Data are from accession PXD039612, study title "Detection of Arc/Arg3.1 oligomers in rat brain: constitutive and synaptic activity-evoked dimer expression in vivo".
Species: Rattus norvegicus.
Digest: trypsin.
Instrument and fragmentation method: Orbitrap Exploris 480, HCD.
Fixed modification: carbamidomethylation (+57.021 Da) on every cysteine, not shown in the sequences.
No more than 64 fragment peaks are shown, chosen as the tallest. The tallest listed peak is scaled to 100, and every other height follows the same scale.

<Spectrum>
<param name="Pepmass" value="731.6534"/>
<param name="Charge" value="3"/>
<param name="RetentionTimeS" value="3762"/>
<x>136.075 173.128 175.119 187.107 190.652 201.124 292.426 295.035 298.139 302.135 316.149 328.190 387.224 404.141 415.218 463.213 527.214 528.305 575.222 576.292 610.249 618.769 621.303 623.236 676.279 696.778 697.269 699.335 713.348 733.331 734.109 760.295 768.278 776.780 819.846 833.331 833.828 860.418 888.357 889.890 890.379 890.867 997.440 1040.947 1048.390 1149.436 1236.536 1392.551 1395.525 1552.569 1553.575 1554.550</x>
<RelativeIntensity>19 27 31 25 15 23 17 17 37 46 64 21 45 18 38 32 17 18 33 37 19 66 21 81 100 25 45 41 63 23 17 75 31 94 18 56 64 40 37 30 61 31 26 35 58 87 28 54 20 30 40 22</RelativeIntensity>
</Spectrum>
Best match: ISDVLLCGWTCQHCCQR (99%)
Modified residues: only the fixed ones
Calculated mass: 2191.9384 Da
Matched intensity: 58%
Protein: Synaptotagmin-17 (Syt17, Q62807)
Organism: Rattus norvegicus
Precursor neutral mass: 2191.938 Da
Stretches of unproven order: I1-S2, G8-W9, C15-Q16
Annotation: 173.13 [a2], 175.12 [y1], 201.12 [b2], 298.14 [b3-H2O], 302.14 [SDV internal], 316.15 [b3], 328.19 [DVL internal], 387.22 [a4], 404.14 [CGW internal], 415.22 [b4], 463.21 [y3], 528.31 [b5], 575.22 [y8²⁺], 623.24 [y4], 696.78 [y10²⁺], 760.30 [y5], 768.28 [y11-NH3²⁺], 776.78 [y11²⁺], 833.33 [y12²⁺], 833.83 [y12²⁺+i], 888.36 [y6], 1048.39 [y7], 1149.44 [y8], 1392.55 [y10], 1552.57 [y11], 1553.58 [y11+i]